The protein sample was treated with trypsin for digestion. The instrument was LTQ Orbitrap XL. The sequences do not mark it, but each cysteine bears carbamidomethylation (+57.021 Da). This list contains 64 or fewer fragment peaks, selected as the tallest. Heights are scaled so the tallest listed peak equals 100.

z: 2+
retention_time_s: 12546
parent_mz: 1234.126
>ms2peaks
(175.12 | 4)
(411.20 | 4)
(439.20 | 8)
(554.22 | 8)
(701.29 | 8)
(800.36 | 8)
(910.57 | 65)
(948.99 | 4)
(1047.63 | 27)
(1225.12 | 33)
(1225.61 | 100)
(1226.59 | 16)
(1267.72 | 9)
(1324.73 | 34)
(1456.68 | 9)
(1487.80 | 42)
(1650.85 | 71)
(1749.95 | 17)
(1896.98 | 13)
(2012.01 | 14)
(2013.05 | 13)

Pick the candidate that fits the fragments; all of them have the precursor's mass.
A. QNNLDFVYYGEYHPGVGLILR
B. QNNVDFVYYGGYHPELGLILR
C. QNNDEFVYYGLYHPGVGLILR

Selected: B, QNNVDFVYYGGYHPELGLILR. b and y ions matched in the spectrum: 1 for A, 11 for B and 1 for C.

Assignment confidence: very high
Labelled peaks: 175.12 (y1), 439.20 (b4-NH3), 554.22 (b5-NH3), 701.29 (b6-NH3), 800.36 (b7-NH3), 910.57 (y8), 948.99 (y16 2+), 1047.63 (y9), 1225.12 (precursor-H2O 2+), 1225.61 (precursor-NH3 2+), 1267.72 (y11), 1324.73 (y12), 1487.80 (y13), 1650.85 (y14), 1749.95 (y15), 1896.98 (y16), 2012.01 (y17)